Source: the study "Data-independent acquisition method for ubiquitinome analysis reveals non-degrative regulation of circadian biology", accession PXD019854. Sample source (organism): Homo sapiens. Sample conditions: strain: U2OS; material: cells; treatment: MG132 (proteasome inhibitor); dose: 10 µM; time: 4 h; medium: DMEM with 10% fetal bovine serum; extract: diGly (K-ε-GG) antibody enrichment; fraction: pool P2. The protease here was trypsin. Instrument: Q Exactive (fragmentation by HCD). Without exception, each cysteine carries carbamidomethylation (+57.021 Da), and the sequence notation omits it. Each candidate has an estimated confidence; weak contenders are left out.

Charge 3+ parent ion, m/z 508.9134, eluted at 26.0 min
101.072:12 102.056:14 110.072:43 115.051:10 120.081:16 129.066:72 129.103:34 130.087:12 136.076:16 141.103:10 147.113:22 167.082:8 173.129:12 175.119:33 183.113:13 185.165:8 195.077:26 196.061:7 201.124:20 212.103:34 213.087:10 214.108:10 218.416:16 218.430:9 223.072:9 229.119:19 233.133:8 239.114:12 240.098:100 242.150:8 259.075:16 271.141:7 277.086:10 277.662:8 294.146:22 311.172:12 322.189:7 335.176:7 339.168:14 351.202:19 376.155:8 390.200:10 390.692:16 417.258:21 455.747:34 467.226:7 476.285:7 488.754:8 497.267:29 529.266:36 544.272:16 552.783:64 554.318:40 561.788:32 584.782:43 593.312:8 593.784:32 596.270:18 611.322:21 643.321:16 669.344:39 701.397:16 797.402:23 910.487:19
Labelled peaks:
* 175.12 = y1 +R
* 417.26 = y2 +K(+114.04)
* 554.32 = y3 +H
* 277.66 = y3++
* 669.34 = y4 +D
* 335.18 = y4++
* 797.40 = y5 +Q
* 910.49 = y6 +L
* 455.75 = y6++
* 529.27 = y7++ +M(+15.99)
* 593.78 = y8++ +E
* 643.32 = y9++ +V
* 240.10 = b2 +(-17.03)-QQ
* 339.17 = b3 +V
* 390.20 = y5-H2O++
* 390.69 = y5-NH3++
* 497.27 = y7-CH4SO++
* 561.79 = y8-CH4SO++
* 584.78 = y8-H2O++
* 611.32 = y9-CH4SO++
* 223.07 = b2-NH3
* 212.10 = a2
* 311.17 = a3
* 201.12 = VE-CO internal
* 229.12 = VE internal
* 242.15 = LQ internal
* 259.08 = EM(+15.99)-H2O internal
* 277.09 = EM(+15.99) internal
* 376.16 = VEM(+15.99) internal
* 101.07 = immonium Q
* 102.06 = immonium E
* 110.07 = immonium H
Interpretation: (-17.03)-QQVEM(+15.99)LQDHK(+114.04)R
How sure: 99%
Mods: cyclisation to pyroglutamate on the N-terminus, oxidation on M5 and a diglycine remnant of ubiquitin on K10; Species: Homo sapiens; Neutral mass: 1523.718 Da; Residues the ladder does not order: Q1-Q2